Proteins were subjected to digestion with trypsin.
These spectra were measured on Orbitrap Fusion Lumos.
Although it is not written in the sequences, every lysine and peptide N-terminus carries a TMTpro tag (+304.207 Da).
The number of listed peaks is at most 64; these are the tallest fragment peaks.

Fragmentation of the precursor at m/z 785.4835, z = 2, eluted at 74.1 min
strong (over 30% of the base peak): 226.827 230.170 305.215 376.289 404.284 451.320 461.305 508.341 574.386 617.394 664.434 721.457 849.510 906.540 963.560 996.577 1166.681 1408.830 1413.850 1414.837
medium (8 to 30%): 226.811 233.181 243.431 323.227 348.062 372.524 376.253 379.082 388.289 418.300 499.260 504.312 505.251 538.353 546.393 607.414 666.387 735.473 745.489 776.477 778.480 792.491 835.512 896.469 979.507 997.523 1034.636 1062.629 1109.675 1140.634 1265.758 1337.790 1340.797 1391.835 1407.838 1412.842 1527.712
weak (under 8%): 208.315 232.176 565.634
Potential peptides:
  VGLFGGAGVGK	99%
PTMs: only the fixed ones | Elemental formula: C60[13C]14H122N14[15N]4O18 | Monoisotopic mass: 1568.9536 Da | Precursor error: -0.7 ppm | Bonds covered: 10 of 10 | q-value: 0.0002 | Measured neutral mass: 1568.952 Da | Stretches of unproven order: none
Ion assignments:
| m/z | ion |
|---|---|
| 451.320 | y1 |
| 508.341 | y2 |
| 607.414 | y3 |
| 664.434 | y4 |
| 735.473 | y5 |
| 792.491 | y6 |
| 849.510 | y7 |
| 996.577 | y8 |
| 1109.675 | y9 |
| 1166.681 | y10 |
| 404.284 | b1 |
| 461.305 | b2 |
| 574.386 | b3 |
| 721.457 | b4 |
| 778.480 | b5 |
| 835.512 | b6 |
| 906.540 | b7 |
| 963.560 | b8 |
| 1062.629 | b9 |
| 376.289 | a1 |
| 546.393 | a3 |
| 1034.636 | a9 |
| 776.477 | precursor-H2O++ |
| 305.215 | intact tag |